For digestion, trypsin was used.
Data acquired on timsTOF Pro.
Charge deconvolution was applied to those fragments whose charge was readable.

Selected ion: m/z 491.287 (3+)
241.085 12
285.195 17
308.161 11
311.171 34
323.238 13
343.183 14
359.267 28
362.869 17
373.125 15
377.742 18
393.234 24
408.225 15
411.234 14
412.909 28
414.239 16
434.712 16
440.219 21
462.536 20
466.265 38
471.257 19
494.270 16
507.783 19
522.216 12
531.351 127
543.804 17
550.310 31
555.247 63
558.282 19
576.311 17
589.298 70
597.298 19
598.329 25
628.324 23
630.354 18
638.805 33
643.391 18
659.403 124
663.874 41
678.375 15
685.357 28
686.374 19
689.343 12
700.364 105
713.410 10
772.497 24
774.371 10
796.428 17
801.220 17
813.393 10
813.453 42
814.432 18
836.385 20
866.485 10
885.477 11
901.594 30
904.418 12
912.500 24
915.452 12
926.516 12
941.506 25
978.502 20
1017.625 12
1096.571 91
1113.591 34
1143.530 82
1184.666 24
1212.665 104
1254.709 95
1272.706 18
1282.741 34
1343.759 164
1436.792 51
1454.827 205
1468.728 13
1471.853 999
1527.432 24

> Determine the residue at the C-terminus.
K = lysine.

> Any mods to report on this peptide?
No.

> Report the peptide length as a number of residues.
Peptide length = 13 residues.

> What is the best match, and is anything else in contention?
KAQEDKLQTAVLK (secure)

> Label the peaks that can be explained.
  311.171 b3-NH3
  359.267 y3
  377.742 y7-H2O^2+
  414.239 internal LQTA
  440.219 b4-NH3
  471.257 b8^2+
  531.351 y5
  555.247 b5-NH3
  598.329 b11-NH3^2+
  659.403 y6
  663.874 y12-NH3^2+
  700.364 b6
  772.497 y7
  796.428 b7-NH3
  813.453 b7
  941.506 b8
  1096.571 b10-NH3
  1113.591 b10
  1184.666 a11
  1212.665 b11
  1254.709 y11-H2O
  1272.706 y11
  1343.759 y12
  1471.853 precursor

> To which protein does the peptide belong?
Caldesmon (CALD1, Q05682), residues 422 to 434.

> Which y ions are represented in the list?
y3, y5, y6, y7, y11 and y12.

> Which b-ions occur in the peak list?
b6, b7, b8, b10 and b11.